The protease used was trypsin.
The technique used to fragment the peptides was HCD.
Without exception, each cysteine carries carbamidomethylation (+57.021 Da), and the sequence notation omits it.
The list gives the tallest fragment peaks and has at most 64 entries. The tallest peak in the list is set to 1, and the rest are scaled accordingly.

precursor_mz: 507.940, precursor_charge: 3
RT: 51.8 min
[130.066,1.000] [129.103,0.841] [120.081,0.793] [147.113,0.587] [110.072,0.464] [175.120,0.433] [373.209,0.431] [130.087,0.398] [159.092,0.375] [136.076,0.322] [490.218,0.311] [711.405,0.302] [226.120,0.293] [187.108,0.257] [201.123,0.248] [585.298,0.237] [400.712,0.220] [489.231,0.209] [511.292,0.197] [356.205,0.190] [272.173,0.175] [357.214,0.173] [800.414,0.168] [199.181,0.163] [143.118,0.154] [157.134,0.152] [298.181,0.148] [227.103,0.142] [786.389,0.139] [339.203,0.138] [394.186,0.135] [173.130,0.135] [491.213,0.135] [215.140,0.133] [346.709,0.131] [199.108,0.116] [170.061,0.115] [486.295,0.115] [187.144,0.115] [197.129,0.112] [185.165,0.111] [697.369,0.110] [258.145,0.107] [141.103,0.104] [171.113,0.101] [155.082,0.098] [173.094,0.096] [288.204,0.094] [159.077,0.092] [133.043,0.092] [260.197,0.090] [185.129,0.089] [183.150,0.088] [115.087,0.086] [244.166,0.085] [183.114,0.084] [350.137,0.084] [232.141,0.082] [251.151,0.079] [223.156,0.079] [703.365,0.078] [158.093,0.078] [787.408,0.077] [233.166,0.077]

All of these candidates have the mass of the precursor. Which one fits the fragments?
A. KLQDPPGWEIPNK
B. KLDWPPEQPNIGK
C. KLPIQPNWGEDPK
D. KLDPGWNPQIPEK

The peptide is KLDPGWNPQIPEK (D). b and y ions matched in the spectrum: 2 for A, 3 for B, 3 for C and 9 for D.

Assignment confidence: 99%
Fragment assignments:
- y1, 147.113
- y3, 373.209
- y3^2, 187.108
- y4, 486.295
- y6, 711.405
- y6^2, 356.205
- b3, 357.214
- b5, 511.292
- b6, 697.369
- y1-H2O, 129.103
- y1-NH3, 130.087
- y2-H2O, 258.145
- b3-H2O, 339.203
- immonium W, 159.092